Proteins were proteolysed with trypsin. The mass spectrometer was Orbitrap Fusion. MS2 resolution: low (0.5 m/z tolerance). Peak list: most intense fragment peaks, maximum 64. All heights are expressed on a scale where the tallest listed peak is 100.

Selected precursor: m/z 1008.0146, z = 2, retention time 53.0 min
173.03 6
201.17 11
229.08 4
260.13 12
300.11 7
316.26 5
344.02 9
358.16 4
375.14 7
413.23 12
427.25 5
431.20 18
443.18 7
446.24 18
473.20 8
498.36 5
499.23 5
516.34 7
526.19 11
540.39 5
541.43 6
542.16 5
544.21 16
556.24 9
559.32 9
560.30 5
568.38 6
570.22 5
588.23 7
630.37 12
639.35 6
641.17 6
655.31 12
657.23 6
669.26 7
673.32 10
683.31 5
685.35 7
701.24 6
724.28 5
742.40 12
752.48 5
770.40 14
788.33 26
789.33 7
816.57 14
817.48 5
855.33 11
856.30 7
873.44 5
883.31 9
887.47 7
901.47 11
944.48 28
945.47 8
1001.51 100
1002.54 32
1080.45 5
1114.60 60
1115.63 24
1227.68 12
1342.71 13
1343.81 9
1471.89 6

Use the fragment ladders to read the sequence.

Precursor m/z = 1008.0146, charge = 2+, neutral mass = 2014.015 Da.

y-ion ladder, read starting at the C-terminus, from H2O plus a proton (19.018):
y2 260.13: +241.11 = a gap that could be K/Q + L/I
y3 375.14: +115.01 = D
y4 446.24: +71.10 = A
y5 559.32: +113.08 = L/I
y6 630.37: +71.05 = A
y? 816.57: +186.20 = a gap that could be W, or A + D, or E + G, or S + V
y? 887.47: +70.90 = A
y? 944.48: +57.01 = G
y? 1001.51: +57.03 = G
y? 1114.60: +113.09 = L/I
y? 1227.68: +113.08 = L/I
y? 1342.71: +115.03 = D
y? 1471.89: +129.18 = E
Whole peptide (MH+) minus the last y ion: 543.13 = an unassigned stretch

b series (read from the N-terminus; start 1.007, a proton):
b2 201.17: +200.16 = a gap that could be A + E, or L/I + S, or T + V
b3 316.26: +115.09 = D
b4 431.20: +114.94 = D
b5 544.21: +113.01 = L/I
b6 673.32: +129.11 = E
b7 788.33: +115.01 = D
b8 901.47: +113.14 = L/I

Sequence with mass gaps: {200.16}DDLEDLLGGA{186.20}ALAD{241.11}. Leu and Ile weigh the same, so both are written L.

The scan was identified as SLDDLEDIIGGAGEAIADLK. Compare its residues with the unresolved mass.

- SL: calculated 200.116, observed 200.16
- GE: calculated 186.064, observed 186.20
- LK: calculated 241.179, observed 241.11
Whole peptide: calculated 2014.011 Da, measured 2014.015.

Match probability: 0.99
Fragment ions:
- 173.03: a2
- 201.17: b2
- 260.13: y2
- 316.26: b3
- 358.16: y3-NH3
- 375.14: y3
- 413.23: b4-H2O
- 431.20: b4
- 446.24: y4
- 516.34: a5
- 526.19: b5-H2O
- 541.43: y5-H2O
- 544.21: b5
- 559.32: y5
- 630.37: y6
- 655.31: b6-H2O
- 673.32: b6
- 742.40: y7-NH3
- 770.40: b7-H2O
- 788.33: b7
- 789.33: b7 isotope
- 816.57: y8
- 817.48: y8 isotope
- 873.44: a8
- 883.31: b8-H2O
- 887.47: y9
- 901.47: b8
- 944.48: y10
- 945.47: y10 isotope
- 1001.51: y11
- 1002.54: y11 isotope
- 1114.60: y12
- 1115.63: y12 isotope
- 1227.68: y13
- 1342.71: y14
- 1343.81: y14 isotope
- 1471.89: y15